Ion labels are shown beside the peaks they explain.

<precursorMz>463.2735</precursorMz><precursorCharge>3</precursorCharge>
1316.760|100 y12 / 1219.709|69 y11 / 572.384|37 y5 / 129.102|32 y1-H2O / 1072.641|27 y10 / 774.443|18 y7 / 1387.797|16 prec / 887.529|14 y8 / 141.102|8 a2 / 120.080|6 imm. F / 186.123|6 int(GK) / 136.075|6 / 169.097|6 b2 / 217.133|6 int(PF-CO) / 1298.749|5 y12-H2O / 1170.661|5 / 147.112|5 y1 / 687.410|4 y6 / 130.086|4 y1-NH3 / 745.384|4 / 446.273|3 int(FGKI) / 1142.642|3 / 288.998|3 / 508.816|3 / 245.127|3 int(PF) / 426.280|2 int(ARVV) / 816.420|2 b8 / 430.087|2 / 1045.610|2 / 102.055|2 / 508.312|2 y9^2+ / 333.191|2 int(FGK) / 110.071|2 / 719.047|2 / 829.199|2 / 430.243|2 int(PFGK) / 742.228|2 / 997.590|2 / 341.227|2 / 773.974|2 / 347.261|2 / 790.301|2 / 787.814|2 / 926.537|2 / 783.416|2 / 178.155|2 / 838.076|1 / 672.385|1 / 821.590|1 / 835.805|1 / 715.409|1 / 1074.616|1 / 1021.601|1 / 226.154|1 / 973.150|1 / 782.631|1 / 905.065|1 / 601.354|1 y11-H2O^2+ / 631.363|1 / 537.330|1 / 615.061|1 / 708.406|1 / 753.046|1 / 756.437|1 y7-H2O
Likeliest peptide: APFGKISDARVVK, 0.99
Chemical formula: C63H106N18O17 | Precursor mass error: +0.2 ppm | Share of listed intensity explained: 83% | Bond coverage: 9 of 12 | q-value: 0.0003 | Protein: Nucleolysin TIAR (TIAL1, F2Z4H8) | Residues: 148-160 | Observed mass: 1386.799 Da | Order not shown by the fragments: A9-V12

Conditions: Sampled organism(s): Bos taurus. Prep note: protease digestion skipped.